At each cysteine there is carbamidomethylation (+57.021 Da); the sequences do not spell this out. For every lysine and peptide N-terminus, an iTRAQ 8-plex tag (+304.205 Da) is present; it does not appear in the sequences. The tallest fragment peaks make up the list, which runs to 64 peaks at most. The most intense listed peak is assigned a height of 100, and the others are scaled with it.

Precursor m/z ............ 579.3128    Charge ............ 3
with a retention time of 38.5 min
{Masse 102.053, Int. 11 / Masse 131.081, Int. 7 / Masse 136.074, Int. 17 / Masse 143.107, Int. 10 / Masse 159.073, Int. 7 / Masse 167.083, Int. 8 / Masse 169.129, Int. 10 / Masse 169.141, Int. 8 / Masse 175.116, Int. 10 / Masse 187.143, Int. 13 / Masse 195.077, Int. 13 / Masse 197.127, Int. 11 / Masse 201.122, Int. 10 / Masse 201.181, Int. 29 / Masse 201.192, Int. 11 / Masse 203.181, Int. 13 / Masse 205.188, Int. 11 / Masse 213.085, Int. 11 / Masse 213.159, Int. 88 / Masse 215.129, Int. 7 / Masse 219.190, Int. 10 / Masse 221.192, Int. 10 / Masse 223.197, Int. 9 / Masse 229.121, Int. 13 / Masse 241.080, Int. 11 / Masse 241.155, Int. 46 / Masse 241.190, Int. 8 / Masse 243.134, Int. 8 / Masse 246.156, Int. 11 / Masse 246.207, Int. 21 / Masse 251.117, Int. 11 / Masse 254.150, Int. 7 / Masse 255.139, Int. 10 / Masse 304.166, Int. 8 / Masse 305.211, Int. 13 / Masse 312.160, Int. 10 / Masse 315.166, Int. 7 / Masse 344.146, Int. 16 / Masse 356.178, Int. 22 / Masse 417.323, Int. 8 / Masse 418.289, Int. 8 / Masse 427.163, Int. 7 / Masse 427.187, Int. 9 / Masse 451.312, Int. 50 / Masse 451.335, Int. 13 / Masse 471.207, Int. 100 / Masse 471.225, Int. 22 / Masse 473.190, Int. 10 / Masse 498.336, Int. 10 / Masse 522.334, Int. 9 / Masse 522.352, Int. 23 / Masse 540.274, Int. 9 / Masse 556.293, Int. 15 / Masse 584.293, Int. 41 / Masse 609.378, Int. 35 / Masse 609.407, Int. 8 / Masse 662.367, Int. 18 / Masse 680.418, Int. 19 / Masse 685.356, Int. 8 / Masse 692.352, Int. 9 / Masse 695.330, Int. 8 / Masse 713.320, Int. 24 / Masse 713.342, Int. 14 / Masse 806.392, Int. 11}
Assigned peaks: 175.116 [y1]; 498.336 [y4]; 418.289 [b1]; 662.367 [b3]; 102.053 [imm(E)]; 136.074 [imm(Y)]; 305.211 [whole tag]
Likeliest peptide: LEDYQDAVIIPR
Confidence: toss-up, 50%

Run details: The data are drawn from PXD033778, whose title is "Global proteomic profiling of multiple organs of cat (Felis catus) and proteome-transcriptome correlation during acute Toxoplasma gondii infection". Taxon: Felis catus. Conditions of this sample: time: 7 days post-infection. The digestion used trypsin. Acquisition instrument: TripleTOF 5600.